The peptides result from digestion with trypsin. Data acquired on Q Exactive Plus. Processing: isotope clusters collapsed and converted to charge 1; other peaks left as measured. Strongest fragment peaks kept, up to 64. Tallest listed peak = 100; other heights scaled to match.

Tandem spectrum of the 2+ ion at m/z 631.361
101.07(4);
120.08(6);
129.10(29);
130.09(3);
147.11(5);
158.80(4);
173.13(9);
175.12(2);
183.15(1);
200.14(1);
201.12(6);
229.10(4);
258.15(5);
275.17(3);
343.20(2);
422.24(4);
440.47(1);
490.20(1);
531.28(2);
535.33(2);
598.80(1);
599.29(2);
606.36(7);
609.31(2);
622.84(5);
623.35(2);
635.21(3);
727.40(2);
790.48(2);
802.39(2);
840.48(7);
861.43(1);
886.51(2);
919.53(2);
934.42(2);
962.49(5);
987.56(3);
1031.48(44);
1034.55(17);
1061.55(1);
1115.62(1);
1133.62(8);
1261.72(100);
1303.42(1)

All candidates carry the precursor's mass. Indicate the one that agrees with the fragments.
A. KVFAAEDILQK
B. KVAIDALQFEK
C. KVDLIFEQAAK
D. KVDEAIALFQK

Option D.

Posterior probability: 99%
Peak annotations:
| m/z | ion |
|---|---|
| 147.11 | y1 |
| 275.17 | y2 |
| 422.24 | y3 |
| 535.33 | y4 |
| 606.36 | y5 |
| 790.48 | y7 |
| 919.53 | y8 |
| 1034.55 | y9 |
| 1133.62 | y10 |
| 343.20 | b3 |
| 727.40 | b7 |
| 840.48 | b8 |
| 987.56 | b9 |
| 1115.62 | b10 |
| 129.10 | y1-H2O |
| 130.09 | y1-NH3 |
| 258.15 | y2-NH3 |
| 622.84 | parent-NH3++ |
| 1261.72 | parent |
| 101.07 | imm Q |
| 120.08 | imm F |